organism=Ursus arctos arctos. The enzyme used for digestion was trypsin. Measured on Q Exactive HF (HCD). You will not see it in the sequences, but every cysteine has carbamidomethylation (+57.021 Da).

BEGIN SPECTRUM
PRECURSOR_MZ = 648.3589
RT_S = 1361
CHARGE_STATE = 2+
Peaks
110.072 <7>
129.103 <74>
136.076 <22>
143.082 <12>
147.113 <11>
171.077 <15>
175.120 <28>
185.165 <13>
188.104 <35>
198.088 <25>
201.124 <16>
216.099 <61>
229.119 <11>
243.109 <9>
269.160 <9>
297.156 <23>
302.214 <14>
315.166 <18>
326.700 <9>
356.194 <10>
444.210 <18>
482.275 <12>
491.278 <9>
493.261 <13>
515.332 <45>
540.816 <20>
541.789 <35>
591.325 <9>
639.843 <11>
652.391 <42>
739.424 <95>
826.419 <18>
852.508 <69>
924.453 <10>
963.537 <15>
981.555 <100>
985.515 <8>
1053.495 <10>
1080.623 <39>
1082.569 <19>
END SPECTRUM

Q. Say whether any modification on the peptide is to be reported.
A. No reportable modification.

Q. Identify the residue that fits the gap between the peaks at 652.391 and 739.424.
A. Measured gap 87.033 versus residue mass 87.032: a match to serine (S).

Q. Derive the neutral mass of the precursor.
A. 1294.703 Da, i.e. (m/z − 1.00728) × 2.

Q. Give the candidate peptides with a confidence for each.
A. NTVELSHGALVR, probability 99%

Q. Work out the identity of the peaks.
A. {"110.07": "imm H", "175.12": "y1", "188.10": "a2", "198.09": "b2-H2O", "201.12": "internal-TV", "216.10": "b2", "229.12": "internal-VE", "297.16": "b3-H2O", "315.17": "b3", "326.70": "y6^2", "444.21": "b4", "482.28": "y9-H2O^2", "491.28": "y9^2", "515.33": "y5", "540.82": "y10^2", "639.84": "p-NH3^2", "652.39": "y6", "739.42": "y7", "852.51": "y8", "963.54": "y9-H2O", "981.56": "y9", "1080.62": "y10"}